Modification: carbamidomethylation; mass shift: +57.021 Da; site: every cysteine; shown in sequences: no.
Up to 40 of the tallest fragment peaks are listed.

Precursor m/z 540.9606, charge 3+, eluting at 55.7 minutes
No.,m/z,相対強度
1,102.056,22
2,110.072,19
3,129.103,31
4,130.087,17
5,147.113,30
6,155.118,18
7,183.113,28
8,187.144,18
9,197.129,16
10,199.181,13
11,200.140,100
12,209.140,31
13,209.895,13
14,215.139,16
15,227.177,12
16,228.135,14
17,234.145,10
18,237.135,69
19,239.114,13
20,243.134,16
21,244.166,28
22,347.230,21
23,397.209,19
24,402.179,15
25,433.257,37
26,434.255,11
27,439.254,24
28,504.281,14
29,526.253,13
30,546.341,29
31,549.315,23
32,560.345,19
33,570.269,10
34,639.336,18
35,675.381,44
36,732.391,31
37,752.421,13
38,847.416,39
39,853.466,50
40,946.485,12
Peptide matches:
  HVPVIEVDGN(+0.98)NVTVK - 0.50
  HVPVIEVDGNN(+0.98)VTVK - 0.05
The peaks do not settle the modification site.
Peak assignments under the best match: y1 (147.113), y3 (347.230), y5 (560.345), y7 (732.391), y8 (847.416), b2 (237.135), b4 (433.257), b5 (546.341), b6 (675.381), y1-H2O (129.103), y1-NH3 (130.087), y4-NH3++ (215.139), a2 (209.140), VP internal (197.129), IE internal (243.134), PVIE internal (439.254), immonium E (102.056), immonium H (110.072)

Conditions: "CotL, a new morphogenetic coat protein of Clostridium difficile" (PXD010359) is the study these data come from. Sample organism: Clostridioides difficile 630. Sample conditions: strain: 630; material: spores; extract: total spore proteins, urea 8 M. Enzymatic digestion was performed using trypsin. MS2 spectra: HCD, acquired on Q Exactive HF.